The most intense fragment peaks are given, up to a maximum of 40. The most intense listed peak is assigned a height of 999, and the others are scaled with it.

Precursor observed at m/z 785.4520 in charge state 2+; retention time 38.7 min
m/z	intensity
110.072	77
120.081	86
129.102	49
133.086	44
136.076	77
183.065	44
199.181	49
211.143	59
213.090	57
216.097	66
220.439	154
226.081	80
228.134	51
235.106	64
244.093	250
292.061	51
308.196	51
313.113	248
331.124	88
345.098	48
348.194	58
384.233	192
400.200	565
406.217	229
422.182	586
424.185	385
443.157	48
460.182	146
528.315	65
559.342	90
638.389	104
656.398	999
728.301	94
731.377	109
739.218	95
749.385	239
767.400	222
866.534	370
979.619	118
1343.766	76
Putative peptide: NESFLLPLPPLTTK 0.90
Elemental formula: C74H120N16O21; Precursor error: +5.1 ppm; Matched intensity: 45%; Backbone bonds with an ion: 6 of 13; Protein's organism: Plasmodium falciparum; Neutral mass: 1568.889 Da
Ion assignments:
110.072	77	?
120.081	86	immonium F
129.102	49	y(1)-H2O
133.086	44	?
136.076	77	?
183.065	44	?
199.181	49	?
211.143	59	internal LP
213.090	57	?
216.097	66	a(2)
220.439	154	?
226.081	80	b(2)-H2O
228.134	51	?
235.106	64	internal SF
244.093	250	b(2)
292.061	51	?
308.196	51	internal PLP
313.113	248	b(3)-H2O
331.124	88	b(3)
345.098	48	?
348.194	58	internal SFL
384.233	192	?
400.200	565	?
406.217	229	?
422.182	586	?
424.185	385	?
443.157	48	?
460.182	146	b(4)-H2O
528.315	65	?
559.342	90	y(5)
638.389	104	y(6)-H2O
656.398	999	y(6)
728.301	94	?
731.377	109	?
739.218	95	?
749.385	239	?
767.400	222	?
866.534	370	y(8)
979.619	118	y(9)
1343.766	76	?

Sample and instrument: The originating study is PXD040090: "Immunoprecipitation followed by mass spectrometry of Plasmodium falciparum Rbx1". The sample material stems from Plasmodium falciparum 3D7. Sample details: genotype: episomal PfRbx1-myc expression; treatment: Myc-Trap immunoprecipitation; extract: anti-Myc immunoprecipitate eluate. Proteolysis: trypsin. Acquisition: HCD on Q Exactive HF.